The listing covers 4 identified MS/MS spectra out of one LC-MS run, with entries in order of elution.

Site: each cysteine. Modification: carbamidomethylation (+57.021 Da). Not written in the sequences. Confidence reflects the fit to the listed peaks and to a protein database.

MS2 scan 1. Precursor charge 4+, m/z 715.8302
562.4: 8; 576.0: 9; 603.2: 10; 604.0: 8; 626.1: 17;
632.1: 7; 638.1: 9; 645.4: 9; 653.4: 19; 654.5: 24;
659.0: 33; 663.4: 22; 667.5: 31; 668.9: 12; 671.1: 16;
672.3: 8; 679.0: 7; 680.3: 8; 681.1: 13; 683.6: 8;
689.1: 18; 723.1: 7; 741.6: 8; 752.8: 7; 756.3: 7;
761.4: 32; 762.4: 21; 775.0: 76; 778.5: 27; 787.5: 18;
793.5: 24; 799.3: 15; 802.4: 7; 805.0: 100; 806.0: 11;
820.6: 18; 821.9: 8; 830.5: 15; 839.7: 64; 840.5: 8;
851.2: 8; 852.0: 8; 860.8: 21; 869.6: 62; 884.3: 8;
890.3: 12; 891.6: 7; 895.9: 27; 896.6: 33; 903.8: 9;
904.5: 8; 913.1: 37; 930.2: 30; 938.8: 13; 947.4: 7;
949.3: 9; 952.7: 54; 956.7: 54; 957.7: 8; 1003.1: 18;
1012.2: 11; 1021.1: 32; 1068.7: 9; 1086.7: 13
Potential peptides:
- SSSSVQLMESSESTNTTIEDEDTKVR | 90%
Intensity explained: 28%; Cleavages seen: 7 of 25; Order not shown by the fragments: S1-L7, T14-R26
What each peak is:
805.0 y14 2+
869.6 y15 2+
956.7 y17 2+
913.1 y16 2+
761.4 y13 2+
1021.1 y18 2+
1086.7 y19 2+
949.3 b9
947.4 y17-H2O 2+
802.4 b8-H2O

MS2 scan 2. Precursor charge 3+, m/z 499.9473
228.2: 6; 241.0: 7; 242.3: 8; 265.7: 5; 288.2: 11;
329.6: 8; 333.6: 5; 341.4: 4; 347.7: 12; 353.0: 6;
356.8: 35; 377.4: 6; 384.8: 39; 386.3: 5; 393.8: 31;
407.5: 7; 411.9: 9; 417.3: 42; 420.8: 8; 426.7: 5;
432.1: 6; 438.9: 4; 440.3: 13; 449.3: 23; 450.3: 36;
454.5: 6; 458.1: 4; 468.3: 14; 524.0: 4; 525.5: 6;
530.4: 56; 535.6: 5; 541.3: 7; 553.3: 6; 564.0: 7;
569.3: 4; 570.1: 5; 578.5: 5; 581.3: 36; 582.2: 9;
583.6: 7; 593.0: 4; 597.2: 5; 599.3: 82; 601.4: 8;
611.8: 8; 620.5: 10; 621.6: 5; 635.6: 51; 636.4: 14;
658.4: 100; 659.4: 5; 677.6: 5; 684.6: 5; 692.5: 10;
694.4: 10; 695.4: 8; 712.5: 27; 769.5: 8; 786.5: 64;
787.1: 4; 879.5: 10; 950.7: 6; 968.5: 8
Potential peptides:
- EELNIIQGALELR | 99%
Intensity explained: 70%; Cleavages seen: 9 of 12; Order not shown by the fragments: N4-I5, L12-R13
What each peak is:
658.4 y6
599.3 b5
786.5 y7
530.4 y4
417.3 y3
450.3 y8 2+
581.3 b5-H2O
356.8 b6 2+
393.8 y7 2+
712.5 b6
449.3 b8 2+
468.3 b4-H2O
440.3 b8-H2O 2+
347.7 b6-H2O 2+
288.2 y2
879.5 b8-H2O
694.4 b6-H2O
620.5 y11 2+
582.2 b5-H2O iso1
411.9 b7-H2O 2+
601.4 y5
769.5 y7-NH3
968.5 b9
420.8 b7 2+
564.0 y10 2+
265.7 y4 2+
659.4 y6 iso1

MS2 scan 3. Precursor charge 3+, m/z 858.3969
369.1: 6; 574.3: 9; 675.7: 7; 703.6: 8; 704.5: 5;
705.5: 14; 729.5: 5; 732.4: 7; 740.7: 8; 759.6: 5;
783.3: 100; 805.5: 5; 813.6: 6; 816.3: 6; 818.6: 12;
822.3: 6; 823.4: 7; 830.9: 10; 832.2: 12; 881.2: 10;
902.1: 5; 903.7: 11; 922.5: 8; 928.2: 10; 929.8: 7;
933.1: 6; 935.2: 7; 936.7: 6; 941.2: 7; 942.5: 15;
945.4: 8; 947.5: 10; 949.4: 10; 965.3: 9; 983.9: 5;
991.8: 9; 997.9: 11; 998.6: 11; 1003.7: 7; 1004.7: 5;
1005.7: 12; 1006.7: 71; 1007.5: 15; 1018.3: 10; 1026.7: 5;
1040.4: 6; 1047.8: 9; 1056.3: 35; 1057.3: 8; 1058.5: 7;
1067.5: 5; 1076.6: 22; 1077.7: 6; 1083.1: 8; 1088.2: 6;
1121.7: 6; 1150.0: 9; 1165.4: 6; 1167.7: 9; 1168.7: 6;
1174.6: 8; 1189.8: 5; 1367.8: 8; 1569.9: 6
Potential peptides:
- EDSMVDNSQHLQIEELMNALEK | 99%
Intensity explained: 33%; Cleavages seen: 12 of 21; Order not shown by the fragments: E1-D2, N7-Q12, N18-L20, E21-K22
What each peak is:
1006.7 y17 2+
1056.3 y18 2+
1076.6 y9
705.5 y6
818.6 y7
947.5 y8
949.4 y16 2+
574.3 y5
1150.0 b20 2+
991.8 b17-H2O 2+
935.2 b16 2+
1165.4 y20 2+
1121.7 y19 2+
1077.7 y9 iso1
1189.8 y10

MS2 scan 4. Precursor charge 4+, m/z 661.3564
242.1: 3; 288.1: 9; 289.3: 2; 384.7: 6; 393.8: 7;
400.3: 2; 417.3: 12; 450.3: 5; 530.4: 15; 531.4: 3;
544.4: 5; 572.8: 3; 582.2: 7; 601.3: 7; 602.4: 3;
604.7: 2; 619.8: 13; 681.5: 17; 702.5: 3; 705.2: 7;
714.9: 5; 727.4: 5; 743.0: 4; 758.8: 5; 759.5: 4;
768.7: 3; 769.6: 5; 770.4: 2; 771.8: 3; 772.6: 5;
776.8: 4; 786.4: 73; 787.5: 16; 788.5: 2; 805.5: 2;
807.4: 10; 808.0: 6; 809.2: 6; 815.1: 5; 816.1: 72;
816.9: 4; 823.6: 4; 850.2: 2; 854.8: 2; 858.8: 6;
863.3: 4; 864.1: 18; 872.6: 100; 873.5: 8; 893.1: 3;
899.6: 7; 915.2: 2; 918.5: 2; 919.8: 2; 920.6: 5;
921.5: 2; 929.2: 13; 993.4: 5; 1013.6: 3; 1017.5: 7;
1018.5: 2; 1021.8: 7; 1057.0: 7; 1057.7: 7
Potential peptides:
- VTDPYNDLVKEELNIIQGALELR | 99%
Intensity explained: 61%; Cleavages seen: 9 of 22; Order not shown by the fragments: V1-L8, K10-E12, L13-N14, Q17-G18, E21-R23
What each peak is:
872.6 b15 2+
786.4 y7
816.1 b14 2+
787.5 y7 iso1
530.4 y4
929.2 b16 2+
417.3 y3
807.4 b14-NH3 2+ or b14-H2O 2+
288.1 y2 or a3
1057.0 b19 2+
899.6 y8
1017.5 b9
601.3 y5
702.5 b12 2+
602.4 y5 iso1
531.4 y4 iso1
1018.5 b9 iso1
918.5 b8
400.3 y3-NH3

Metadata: Species in the dataset: Mus musculus and Rattus norvegicus. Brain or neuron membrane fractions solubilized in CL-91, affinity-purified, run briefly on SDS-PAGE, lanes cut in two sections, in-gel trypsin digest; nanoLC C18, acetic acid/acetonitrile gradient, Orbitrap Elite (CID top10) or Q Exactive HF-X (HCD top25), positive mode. Experimental condition: material: brain membrane fraction; genotype: NRX3 knockout; treatment: affinity purification with anti-NRX3; method: Orbitrap Elite, CID top10. The digesting enzyme was trypsin. Ions fragmented via CID. Fragment m/z values are accurate only to about 0.5.